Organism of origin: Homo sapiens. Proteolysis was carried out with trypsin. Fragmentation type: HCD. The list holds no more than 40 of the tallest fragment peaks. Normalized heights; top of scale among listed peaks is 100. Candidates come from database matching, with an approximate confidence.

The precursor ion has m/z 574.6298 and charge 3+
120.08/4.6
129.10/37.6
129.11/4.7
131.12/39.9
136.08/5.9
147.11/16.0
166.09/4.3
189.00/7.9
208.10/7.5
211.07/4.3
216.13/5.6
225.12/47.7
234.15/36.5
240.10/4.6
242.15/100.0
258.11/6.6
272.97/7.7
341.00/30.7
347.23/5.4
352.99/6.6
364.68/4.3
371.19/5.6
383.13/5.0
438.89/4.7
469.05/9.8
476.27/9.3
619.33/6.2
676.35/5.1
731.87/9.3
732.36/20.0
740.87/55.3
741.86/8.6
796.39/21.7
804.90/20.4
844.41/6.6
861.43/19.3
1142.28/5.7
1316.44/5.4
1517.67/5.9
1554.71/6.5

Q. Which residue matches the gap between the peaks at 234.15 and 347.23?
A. The observed gap, 113.08, agrees with the residue mass of leucine or isoleucine (L/I), 113.08.

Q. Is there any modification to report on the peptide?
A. No reportable modification.

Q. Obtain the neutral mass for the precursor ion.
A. Mass (neutral) 1720.868 Da, computed as (m/z − 1.00728) × 3.

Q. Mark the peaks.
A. 120.08 (F immonium), 129.10 (y1-H2O), 147.11 (y1), 216.13 (y2-H2O), 225.12 (b2-NH3), 234.15 (y2), 240.10 (int. QE-H2O), 242.15 (b2), 258.11 (int. QE), 347.23 (y3), 371.19 (b3), 476.27 (y4), 619.33 (y10(2+)), 676.35 (y11(2+)), 731.87 (y12-H2O(2+)), 732.36 (y12-NH3(2+)), 740.87 (y12(2+)), 796.39 (y13-NH3(2+)), 804.90 (y13(2+)), 844.41 (b7-NH3)

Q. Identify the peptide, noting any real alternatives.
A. IQENTFKQQEEISK
Chance of being right: 99%
Other contenders: -